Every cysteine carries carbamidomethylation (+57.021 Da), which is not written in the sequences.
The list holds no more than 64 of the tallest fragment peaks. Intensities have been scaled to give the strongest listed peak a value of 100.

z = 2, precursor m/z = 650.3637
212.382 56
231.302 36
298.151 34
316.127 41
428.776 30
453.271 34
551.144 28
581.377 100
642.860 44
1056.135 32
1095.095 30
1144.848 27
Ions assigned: b4 453.271
Best candidate: LLPEDVLPFEK
Probability correct: 60%

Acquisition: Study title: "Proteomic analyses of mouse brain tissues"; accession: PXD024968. The sample was obtained from Mus musculus. Proteins were subjected to digestion with trypsin. Fragment spectra were generated by HCD and measured on Q Exactive HF.